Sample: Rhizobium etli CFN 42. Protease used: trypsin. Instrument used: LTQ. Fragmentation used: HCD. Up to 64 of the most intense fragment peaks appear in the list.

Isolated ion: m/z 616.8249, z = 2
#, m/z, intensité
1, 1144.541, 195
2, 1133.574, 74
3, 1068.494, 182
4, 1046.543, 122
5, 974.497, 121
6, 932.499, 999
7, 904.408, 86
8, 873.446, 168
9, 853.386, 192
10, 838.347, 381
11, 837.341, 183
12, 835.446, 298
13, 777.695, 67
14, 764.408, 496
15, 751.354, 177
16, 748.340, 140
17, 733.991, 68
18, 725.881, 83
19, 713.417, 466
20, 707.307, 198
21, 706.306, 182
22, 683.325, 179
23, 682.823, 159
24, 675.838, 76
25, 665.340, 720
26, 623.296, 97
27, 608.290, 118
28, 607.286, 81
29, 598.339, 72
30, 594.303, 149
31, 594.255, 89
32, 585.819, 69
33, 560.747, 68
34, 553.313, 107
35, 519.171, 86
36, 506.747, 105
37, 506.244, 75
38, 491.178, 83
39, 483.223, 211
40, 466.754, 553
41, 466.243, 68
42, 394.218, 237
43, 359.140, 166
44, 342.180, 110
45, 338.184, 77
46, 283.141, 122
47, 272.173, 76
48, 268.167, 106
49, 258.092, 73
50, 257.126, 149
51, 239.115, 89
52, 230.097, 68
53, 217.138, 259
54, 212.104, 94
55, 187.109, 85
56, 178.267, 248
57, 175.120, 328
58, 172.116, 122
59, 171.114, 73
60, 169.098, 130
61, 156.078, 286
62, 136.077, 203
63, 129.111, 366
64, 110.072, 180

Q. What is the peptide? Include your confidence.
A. VSNPAVAQQYR
Probability: 0.99

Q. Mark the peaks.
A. 136.077 -> imm(Y), 169.098 -> b2-18, 175.120 -> y1, 187.109 -> b2, 268.167 -> int(PAV), 283.141 -> b3-18, 338.184 -> y2, 466.243 -> y3, 466.754 -> y8^2, 594.303 -> y4, 665.340 -> y5, 764.408 -> y6, 835.446 -> y7, 932.499 -> y8, 1046.543 -> y9, 1133.574 -> y10

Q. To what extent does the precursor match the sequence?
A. Compared with the calculated m/z (616.8227), the error amounts to +3.5 ppm.

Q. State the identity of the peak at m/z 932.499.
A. m/z 932.499 is assigned as y8, that is, the last 8 residues (PAVAQQYR), charge 1+.

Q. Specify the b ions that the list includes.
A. b2.